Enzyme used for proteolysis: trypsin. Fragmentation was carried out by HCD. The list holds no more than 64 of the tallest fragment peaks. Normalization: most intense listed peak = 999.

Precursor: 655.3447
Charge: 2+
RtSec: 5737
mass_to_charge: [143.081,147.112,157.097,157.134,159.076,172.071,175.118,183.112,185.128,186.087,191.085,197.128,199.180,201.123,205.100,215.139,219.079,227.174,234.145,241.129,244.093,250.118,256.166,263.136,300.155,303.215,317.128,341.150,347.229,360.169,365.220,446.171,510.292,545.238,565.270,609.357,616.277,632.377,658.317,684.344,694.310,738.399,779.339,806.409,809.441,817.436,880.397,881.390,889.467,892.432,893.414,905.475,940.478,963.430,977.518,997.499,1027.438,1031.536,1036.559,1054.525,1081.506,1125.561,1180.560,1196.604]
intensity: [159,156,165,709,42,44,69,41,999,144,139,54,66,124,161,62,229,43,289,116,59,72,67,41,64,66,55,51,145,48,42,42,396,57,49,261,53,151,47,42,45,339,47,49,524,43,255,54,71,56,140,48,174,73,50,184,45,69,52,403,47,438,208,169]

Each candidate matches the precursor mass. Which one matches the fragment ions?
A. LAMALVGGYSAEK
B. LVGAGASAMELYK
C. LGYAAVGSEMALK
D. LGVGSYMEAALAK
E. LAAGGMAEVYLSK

LAAGGMAEVYLSK (E).

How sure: 99%
Fragment assignments:
147.112	y1
234.145	y2
347.229	y3
510.292	y4
609.357	y5
738.399	y6
809.441	y7
940.478	y8
997.499	y9
1054.525	y10
1125.561	y11
1196.604	y12
185.128	b2
256.166	b3
157.134	a2
143.081	internal-AA
183.112	internal-LS-H2O
186.087	internal-AGG
201.123	internal-LS
263.136	internal-VY
300.155	internal-AEV
317.128	internal-AGGM